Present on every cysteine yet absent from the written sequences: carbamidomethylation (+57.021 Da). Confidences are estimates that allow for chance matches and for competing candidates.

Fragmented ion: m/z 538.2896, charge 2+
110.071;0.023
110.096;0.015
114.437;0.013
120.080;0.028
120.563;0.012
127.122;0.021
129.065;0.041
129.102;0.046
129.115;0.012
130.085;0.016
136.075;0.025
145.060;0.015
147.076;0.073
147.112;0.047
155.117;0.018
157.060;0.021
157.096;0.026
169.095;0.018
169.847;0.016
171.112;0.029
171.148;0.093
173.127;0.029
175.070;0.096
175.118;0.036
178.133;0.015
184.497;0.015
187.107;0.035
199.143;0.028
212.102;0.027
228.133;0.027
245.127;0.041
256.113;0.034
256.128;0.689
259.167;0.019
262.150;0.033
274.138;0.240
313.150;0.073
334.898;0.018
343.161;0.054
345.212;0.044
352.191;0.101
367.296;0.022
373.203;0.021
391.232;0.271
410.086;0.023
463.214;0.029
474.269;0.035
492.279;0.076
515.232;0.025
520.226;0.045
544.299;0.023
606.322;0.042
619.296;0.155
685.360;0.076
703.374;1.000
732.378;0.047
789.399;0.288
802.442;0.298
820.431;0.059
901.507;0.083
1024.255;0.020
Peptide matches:
* SSVVPNTPFK [high]
Modifications: none; Molecular formula: C49H78N12O15; Calculated mass: 1074.5710 Da; Share of listed intensity explained: 72%; Cleavages seen: 7 of 9; Protein: Alpha-2-macroglobulin domain protein (Fjoh_0415, A5FMW7); Residues: 610-619
Fragment ions: {"imm(F)": 120.080, "y(1)-H2O+": 129.102, "y(1)-NH3+": 130.085, "a(2)+": 147.076, "y(1)+": 147.112, "b(2)-H2O+": 157.060, "int SV-H2O": 169.095, "int VV-CO": 171.148, "b(2)+": 175.070, "int SV": 187.107, "int VV": 199.143, "int PN": 212.102, "int PF": 245.127, "b(3)-H2O+": 256.128, "b(3)+": 274.138, "int PNT": 313.150, "a(4)+": 345.212, "y(6)++": 352.191, "b(4)+": 373.203, "y(3)+": 391.232, "y(4)-H2O+": 474.269, "y(4)+": 492.279, "y(5)+": 606.322, "y(6)+": 703.374, "y(7)+": 802.442, "y(8)+": 901.507}
Likely also present: DGIGIVNCAR/2 at m/z 537.77, with y(1)+ 175.118, b(4)+ 343.161, y(4)+ 520.226, y(5)+ 619.296, y(6)+ 732.378, y(7)+ 789.399

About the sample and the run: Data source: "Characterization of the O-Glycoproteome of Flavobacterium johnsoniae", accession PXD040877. Organism(s): Flavobacterium johnsoniae UW101. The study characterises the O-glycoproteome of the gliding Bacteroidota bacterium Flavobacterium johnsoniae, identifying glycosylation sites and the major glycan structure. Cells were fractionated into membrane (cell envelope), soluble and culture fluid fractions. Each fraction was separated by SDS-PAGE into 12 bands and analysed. Sample details: strain: UW101; material: soluble fraction; extract: SDS-PAGE gel bands, trypsin digest. Digestion protease: trypsin. Source instrument: Orbitrap Fusion Lumos.